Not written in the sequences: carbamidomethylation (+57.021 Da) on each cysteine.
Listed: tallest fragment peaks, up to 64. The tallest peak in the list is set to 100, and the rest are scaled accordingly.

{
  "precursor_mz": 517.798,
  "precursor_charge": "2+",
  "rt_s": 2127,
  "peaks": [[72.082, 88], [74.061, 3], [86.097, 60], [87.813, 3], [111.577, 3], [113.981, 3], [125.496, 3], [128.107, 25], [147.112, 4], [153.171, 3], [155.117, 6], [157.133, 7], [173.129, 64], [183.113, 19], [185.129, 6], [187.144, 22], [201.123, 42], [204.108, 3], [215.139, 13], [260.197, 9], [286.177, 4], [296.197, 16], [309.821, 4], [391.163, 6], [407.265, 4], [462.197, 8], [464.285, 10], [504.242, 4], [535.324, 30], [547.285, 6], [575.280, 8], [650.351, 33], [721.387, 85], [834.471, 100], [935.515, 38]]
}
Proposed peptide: VTLADAGFIK
Assignment confidence: 0.99
Mods: none
Intensity explained: 89%
Bond coverage: 9 of 9
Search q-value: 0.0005
Order not fixed by the main ion series: none
Peak identities:
72.082  imm V
74.061  imm T
86.097  imm L/I
147.112  y1
157.133  int(LA-28)
173.129  a2
183.113  b2-18
185.129  int(LA)
187.144  int(TL-28)
201.123  b2
215.139  int(TL)
260.197  y2
286.177  int(TLA)
296.197  b3-18
391.163  int(DAGF)
407.265  y3
464.285  y4
535.324  y5
650.351  y6
721.387  y7
834.471  y8
935.515  y9

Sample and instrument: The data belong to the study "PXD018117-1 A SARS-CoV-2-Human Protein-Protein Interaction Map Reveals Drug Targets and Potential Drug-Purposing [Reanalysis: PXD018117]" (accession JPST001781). Affinity-purification mass spectrometry was used to map physical interactions between 26 SARS-CoV-2 proteins, used as baits, and human host proteins in cultured human cells, to find druggable host factors. The peptides result from digestion with trypsin. The mass spectrometer was Q Exactive Plus.